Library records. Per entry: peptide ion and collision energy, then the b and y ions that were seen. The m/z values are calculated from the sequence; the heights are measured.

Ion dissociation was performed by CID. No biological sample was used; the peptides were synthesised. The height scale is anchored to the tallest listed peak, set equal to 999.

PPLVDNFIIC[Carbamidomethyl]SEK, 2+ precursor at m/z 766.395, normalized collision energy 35
276.16	20	y2+
308.20	98	b3+
363.19	134	y3+
375.20	6	y6++
407.27	153	b4+
448.73	31	y7++
522.29	377	b5+
523.22	442	y4+
563.27	3	y9++
612.80	7	y10++
636.30	395	y5+
636.34	395	b6+
669.34	49	y11++
717.87	999	y12++
749.39	189	y6+
783.40	117	b7+
896.45	431	y7+
896.49	431	b8+
1009.57	352	b9+
1010.50	567	y8+
1125.52	474	y9+
1169.60	80	b10+
1224.59	345	y10+
1256.63	29	b11+
1337.68	171	y11+
1385.68	93	b12+
1434.73	107	y12+

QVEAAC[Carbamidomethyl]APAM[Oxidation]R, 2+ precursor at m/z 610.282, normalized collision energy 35
175.12	9	y1+
228.13	65	b2+
281.14	2	y5++
322.15	21	y2+
357.18	60	b3+
361.16	22	y6++
393.19	36	y3+
396.68	18	y7++
428.21	69	b4+
432.20	38	y8++
490.24	999	y4+
496.72	63	y9++
499.25	206	b5+
546.25	18	y10++
561.28	528	y5+
659.28	97	b6+
721.31	700	y6+
730.32	226	b7+
792.35	297	y7+
827.37	7	b8+
863.39	173	y8+
898.41	8	b9+
992.43	290	y9+
1045.44	38	b10+
1091.50	7	y10+

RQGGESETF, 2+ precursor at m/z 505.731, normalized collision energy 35
166.09	314	y1+
200.11	11	b4++
267.13	414	y2+
285.17	46	b2+
308.15	2	b6++
342.19	14	b3+
372.67	27	b7++
396.18	49	y3+
399.21	33	b4+
423.19	999	b8++
483.21	266	y4+
528.25	89	b5+
612.25	51	y5+
615.28	49	b6+
669.27	11	y6+
726.29	35	y7+
744.33	626	b7+
845.37	547	b8+

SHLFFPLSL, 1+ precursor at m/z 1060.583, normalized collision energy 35
332.22	1	y3+
338.18	84	b3+
429.27	144	y4+
485.25	191	b4+
576.34	165	y5+
632.32	999	b5+
723.41	42	y6+
729.37	37	b6+
836.49	51	y7+
842.46	226	b7+
929.49	342	b8+
973.55	8	y8+

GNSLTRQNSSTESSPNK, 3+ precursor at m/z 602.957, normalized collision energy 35
172.07	16	b2+
223.12	13	y4++
259.10	86	b3+
261.16	20	y2+
315.17	7	b6++
331.16	10	y6++
358.21	137	y3+
372.19	92	b4+
379.20	18	b7++
381.69	98	y7++
425.20	25	y8++
436.22	71	b8++
445.24	210	y4+
468.72	36	y9++
473.24	23	b5+
479.74	380	b9++
523.25	140	b10++
525.74	38	y10++
532.27	427	y5+
573.78	181	b11++
589.77	87	y11++
629.34	260	b6+
638.30	173	b12++
661.32	392	y6+
667.82	142	y12++
681.82	156	b13++
718.34	999	y13++
725.33	62	b14++
757.40	86	b7+
762.36	538	y7+
773.86	20	b15++
774.88	891	y14++
818.40	839	y15++
830.88	39	b16++
849.39	490	y8+
871.44	43	b8+
875.42	18	y16++
936.43	153	y9+
958.47	34	b9+
1045.50	39	b10+
1050.47	33	y10+
1146.55	4	b11+
1178.53	6	y11+
1449.66	4	b14+